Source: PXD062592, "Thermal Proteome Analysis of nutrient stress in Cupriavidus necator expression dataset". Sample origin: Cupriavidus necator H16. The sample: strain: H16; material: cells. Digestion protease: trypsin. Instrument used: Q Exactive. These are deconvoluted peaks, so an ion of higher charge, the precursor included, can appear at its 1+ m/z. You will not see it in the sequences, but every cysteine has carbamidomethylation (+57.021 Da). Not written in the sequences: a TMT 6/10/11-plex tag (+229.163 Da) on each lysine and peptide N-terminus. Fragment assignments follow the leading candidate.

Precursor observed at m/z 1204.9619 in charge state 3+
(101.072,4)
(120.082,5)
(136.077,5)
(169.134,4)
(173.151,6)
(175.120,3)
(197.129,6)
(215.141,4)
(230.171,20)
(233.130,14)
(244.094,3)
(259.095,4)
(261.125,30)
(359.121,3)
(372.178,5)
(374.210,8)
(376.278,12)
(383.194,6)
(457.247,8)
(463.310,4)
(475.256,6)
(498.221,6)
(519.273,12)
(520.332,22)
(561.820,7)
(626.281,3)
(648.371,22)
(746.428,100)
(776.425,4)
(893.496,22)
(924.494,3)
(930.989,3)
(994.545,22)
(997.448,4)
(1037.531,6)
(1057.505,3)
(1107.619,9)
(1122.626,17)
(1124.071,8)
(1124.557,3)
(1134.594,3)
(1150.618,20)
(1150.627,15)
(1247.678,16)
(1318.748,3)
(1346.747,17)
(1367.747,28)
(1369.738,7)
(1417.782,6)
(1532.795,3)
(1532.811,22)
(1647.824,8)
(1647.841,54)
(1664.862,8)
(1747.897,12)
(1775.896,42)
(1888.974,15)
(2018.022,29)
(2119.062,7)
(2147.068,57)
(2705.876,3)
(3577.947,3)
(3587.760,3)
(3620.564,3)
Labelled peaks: 376.278 (y1+); 463.310 (y2+); 520.332 (y3+); 746.428 (y5+); 893.496 (y6+); 994.545 (y7+); 1107.619 (y8+); 1367.747 (y10+); 648.371 (b3+); 776.425 (b4+); 1037.531 (b6+); 519.273 (b6++); 1150.618 (b7+); 1247.678 (b8+); 1346.747 (b9+); 1417.782 (b10+); 1532.811 (b11+); 1647.841 (b12+); 1775.896 (b13+); 1888.974 (b14+); 2018.022 (b15+); 2147.068 (b16+); 1122.626 (a7+); 1318.748 (a9+); 1747.897 (a13+); 2119.062 (a16+); 169.134 (internal PV-CO); 197.129 (internal PV); 215.141 (internal IT); 233.130 (internal PY-CO); 244.094 (internal DQ); 259.095 (internal EE); 261.125 (internal PY); 359.121 (internal DDQ); 372.178 (internal LEE); 374.210 (internal PYI); 383.194 (internal PVAD); 475.256 (internal PYIT); 498.221 (internal PVADD); 626.281 (internal PVADDQ); 101.072 (Imm-Q); 120.082 (Imm-F); 136.077 (Imm-Y); 230.171 (cleaved tag)
Interpretation: FRDQFNLPVADDQLEEVPYITFPEGSK
How sure: low, 50%
Close rivals: FRDQFNIPVADDQLEEVPYITFPEGSK (low, 50%)